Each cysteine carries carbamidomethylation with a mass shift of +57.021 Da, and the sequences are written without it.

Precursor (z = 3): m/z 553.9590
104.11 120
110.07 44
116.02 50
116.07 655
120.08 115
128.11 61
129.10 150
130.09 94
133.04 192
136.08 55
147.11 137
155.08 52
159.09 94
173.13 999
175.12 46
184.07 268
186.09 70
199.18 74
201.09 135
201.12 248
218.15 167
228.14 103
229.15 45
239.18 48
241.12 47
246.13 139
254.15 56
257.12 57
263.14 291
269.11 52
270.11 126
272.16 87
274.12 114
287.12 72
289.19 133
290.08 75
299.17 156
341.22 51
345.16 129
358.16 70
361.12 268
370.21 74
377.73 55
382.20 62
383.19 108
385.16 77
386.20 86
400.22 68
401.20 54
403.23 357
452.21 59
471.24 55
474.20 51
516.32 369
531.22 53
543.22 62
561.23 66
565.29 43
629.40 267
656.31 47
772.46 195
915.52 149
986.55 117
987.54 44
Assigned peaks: 147.11 is y1 +K, 218.15 is y2 +A, 289.19 is y3 +A, 403.23 is y4 +N, 516.32 is y5 +I, 629.40 is y6 +L, 772.46 is y7 +E[+14.0157], 915.52 is y8 +E[+14.0157], 986.55 is y9 +A, 201.12 is b2 +SI, 272.16 is b3 +A, 401.20 is b4 +E, 561.23 is b5 +C, 129.10 is y1-H2O, 130.09 is y1-NH3, 386.20 is y4-NH3, 377.73 is y7-H2O++, 254.15 is b3-H2O, 383.19 is b4-H2O, 543.22 is b5-H2O, 656.31 is b6-H2O, 173.13 is a2, 186.09 is internal NA, 201.09 is internal AE, 228.14 is internal IN, 246.13 is internal CL-CO, 257.12 is internal NAA, 269.11 is internal E[+14.0157]E[+14.0157]-H2O, 274.12 is internal CL, 287.12 is internal E[+14.0157]E[+14.0157], 290.08 is internal EC, 299.17 is internal INA, 341.22 is internal LIN, 345.16 is internal CLA, 358.16 is internal AE[+14.0157]E[+14.0157], 361.12 is internal AEC, 471.24 is internal LAE[+14.0157]E[+14.0157], 474.20 is internal IAEC, 133.04 is Imm-C(cam)
ID: SIAECLAE[+14.0157]E[+14.0157]LINAAK - 90%
Elemental formula: C71H122N18O25S
Mass error: +0.1 ppm
Explained intensity: 68%
Cleavages seen: 13 of 14
Protein: Small ribosomal subunit protein uS7 (rps-5, Q7RVI1)
Stretches of unproven order: S1-I2

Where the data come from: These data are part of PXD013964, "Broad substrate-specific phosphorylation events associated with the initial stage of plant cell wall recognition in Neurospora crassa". Origin (species): Neurospora crassa. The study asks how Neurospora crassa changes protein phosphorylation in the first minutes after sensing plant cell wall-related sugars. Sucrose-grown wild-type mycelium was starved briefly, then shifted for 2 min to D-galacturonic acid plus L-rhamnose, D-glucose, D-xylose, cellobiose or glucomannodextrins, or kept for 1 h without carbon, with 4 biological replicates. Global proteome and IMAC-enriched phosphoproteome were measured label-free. Sample details: strain: FGSC 2489; genotype: wild type; medium: Vogel's salts, pre-grown on 2% sucrose; treatment: cellobiose; dose: 0.5%; time: 2 minute. Enzyme used for proteolysis: trypsin. Spectra from Q Exactive.